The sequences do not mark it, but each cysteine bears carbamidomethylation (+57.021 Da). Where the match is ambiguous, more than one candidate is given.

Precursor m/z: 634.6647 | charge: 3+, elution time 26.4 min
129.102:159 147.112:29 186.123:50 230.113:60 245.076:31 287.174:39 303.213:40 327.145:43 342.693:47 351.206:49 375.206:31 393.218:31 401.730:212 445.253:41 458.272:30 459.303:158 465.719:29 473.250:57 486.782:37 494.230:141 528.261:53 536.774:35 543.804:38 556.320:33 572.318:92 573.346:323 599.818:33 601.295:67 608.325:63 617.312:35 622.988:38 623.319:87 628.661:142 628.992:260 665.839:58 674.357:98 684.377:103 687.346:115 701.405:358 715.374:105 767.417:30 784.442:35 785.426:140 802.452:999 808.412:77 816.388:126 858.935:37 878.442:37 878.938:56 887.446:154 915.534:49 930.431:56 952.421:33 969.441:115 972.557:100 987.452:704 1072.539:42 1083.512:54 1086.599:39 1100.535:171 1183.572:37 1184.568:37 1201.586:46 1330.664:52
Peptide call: KGTWVDENGITQNGVRK, 99%
Chemical formula: C81H132N26O27; Precursor mass error: -1.7 ppm; Share of listed intensity explained: 92%; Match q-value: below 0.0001; From protein: Porin (CTI16_04470, A0AAJ3RJP7); Taxon: Prevotella intermedia; Neutral mass: 1900.972 Da
Fragment annotation:
802.452: y7
987.452: b9
701.405: y6
573.346: y5
628.992: prec-17(3+)
401.730: y7(2+)
1100.535: b10
129.102: y1-18
459.303: y4
887.446: y16(2+)
628.661: prec-18(3+)
494.230: b9(2+)
785.426: y7-17
816.388: b7
687.346: b6
969.441: b9-18
715.374: y13(2+)
684.377: y6-17
972.557: y9
572.318: b5
808.412: y14(2+)
601.295: b11(2+)
608.325: y11(2+)
230.113: TQ internal
665.839: y12(2+)
473.250: b4
878.938: y16-17(2+)
930.431: b8
1083.512: b10-17
1330.664: y12
186.123: b2
351.206: y6(2+)
915.534: y8
342.693: y6-17(2+)
1201.586: b11
1072.539: a10
445.253: a4
303.213: y2
287.174: b3
1086.599: y10
543.804: y10(2+)
1184.568: b11-17
486.782: y9(2+)
858.935: y15(2+)
878.442: b16(2+)
1183.572: b11-18
784.442: y7-18
556.320: y5-17
393.218: y7-17(2+)
245.076: DE internal
458.272: y8(2+)
465.719: b8(2+)
147.112: y1

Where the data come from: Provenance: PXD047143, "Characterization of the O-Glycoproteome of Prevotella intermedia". The sample was obtained from Prevotella intermedia ATCC 25611 = DSM 20706. Experimental condition: strain: ATCC 25611. Peptides were generated by digestion with trypsin. The measurements were made on Orbitrap Fusion Lumos.